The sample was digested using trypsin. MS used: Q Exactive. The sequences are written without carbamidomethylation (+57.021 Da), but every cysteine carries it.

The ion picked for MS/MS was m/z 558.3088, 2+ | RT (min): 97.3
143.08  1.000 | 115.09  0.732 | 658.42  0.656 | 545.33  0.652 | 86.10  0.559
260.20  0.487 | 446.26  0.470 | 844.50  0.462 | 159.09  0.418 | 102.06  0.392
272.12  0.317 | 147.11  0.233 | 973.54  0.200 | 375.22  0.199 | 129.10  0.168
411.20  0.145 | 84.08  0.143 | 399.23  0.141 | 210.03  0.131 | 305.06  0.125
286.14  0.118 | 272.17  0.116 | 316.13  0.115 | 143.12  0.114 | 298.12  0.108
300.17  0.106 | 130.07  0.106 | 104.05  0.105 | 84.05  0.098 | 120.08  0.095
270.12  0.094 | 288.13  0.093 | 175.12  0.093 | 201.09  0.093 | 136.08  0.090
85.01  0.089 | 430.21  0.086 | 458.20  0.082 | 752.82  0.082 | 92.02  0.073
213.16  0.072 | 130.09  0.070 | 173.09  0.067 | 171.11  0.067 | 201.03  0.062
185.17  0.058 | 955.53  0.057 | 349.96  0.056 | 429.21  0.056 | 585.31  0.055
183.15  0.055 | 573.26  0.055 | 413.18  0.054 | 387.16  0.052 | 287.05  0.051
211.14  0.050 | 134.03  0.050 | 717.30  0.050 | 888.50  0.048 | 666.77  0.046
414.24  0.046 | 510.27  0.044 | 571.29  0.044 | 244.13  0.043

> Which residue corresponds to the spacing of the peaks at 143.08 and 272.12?
It works out to 129.04, which fits glutamate (E) (residue mass 129.04).

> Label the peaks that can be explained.
84.05 E-H2O immonium | 84.08 K-NH3 immonium | 86.10 L/I immonium | 102.06 E immonium | 115.09 a2 | 129.10 y1-H2O | 130.09 y1-NH3 | 143.08 b2 | 143.12 int(VA-CO) | 147.11 y1 | 159.09 W immonium | 171.11 int(VA) | 173.09 int(AE-CO) | 185.17 int(LV-CO) | 201.09 int(AE) | 213.16 int(LV) | 244.13 a3 | 260.20 y2 | 272.12 b3 | 286.14 int(VAD) | 288.13 int(EW-CO) | 298.12 int(EW-H2O) | 300.17 int(WL) | 316.13 int(EW) | 375.22 y3 | 387.16 int(AEW) | 399.23 int(LVAD) | 411.20 int(EWL-H2O) | 414.24 y7-NH3++ | 429.21 int(EWL) | 430.21 a4 | 446.26 y4 | 458.20 b4 | 545.33 y5 | 571.29 b5 | 658.42 y6 | 844.50 y7 | 955.53 y8-H2O | 973.54 y8

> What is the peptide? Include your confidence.
AAEWLVADLK
Estimated confidence: very high

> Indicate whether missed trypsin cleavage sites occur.
Missed sites: 0.

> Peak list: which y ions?
y1, y2, y3, y4, y5, y6, y7 and y8.

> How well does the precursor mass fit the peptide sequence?
Calc. m/z 558.3084, error +0.7 ppm.

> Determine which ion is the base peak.
m/z 143.08 is b2: the first 2 residues (AA), charge 1+.